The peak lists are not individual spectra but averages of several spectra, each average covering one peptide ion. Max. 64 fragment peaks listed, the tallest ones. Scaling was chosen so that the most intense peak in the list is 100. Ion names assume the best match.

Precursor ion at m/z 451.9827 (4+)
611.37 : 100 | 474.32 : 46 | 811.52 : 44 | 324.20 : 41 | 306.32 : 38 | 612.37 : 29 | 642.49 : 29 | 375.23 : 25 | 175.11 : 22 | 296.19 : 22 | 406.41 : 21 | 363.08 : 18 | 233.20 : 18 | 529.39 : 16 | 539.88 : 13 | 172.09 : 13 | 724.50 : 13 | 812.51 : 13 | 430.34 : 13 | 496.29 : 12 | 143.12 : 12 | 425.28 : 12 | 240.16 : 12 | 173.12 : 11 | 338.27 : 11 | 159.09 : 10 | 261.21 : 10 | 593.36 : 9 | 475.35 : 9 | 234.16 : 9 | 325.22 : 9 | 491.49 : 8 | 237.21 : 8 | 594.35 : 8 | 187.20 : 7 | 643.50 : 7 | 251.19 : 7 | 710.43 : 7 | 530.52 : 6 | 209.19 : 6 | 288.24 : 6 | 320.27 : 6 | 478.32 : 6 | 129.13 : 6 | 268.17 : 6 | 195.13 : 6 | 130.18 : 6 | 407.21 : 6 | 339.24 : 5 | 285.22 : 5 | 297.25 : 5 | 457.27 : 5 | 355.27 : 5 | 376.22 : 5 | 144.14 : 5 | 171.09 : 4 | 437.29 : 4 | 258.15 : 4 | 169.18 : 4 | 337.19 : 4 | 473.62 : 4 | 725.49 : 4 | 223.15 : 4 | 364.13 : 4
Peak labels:
175.11 y1 +R
375.23 y3 +AE
474.32 y4 +V
611.37 y5 +H
724.50 y6 +L
811.52 y7 +S
406.41 y7 2+
491.49 y9 2+ +GI
324.20 b2 +HW
425.28 b3 +T
496.29 b4 +A
710.43 b6 +DV
457.27 y4-NH3
296.19 a2
306.32 b5 2+ or y5 2+
593.36 y5-H2O or b5-H2O
159.09 imm W
376.22 y3 isotope
475.35 y4 isotope
612.37 y5 isotope
725.49 y6 isotope
812.51 y7 isotope
Putative IDs:
- HWTADVNGISLHVAER: 0.99
Chemical formula: C79H121N25O24
Theoretical neutral mass: 1803.9016 Da
Bond coverage: 11 of 15

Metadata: The biological material was derived from Zea mays. Method used for fragmentation: HCD. Low-resolution MS/MS; allow 0.5 m/z on fragment masses.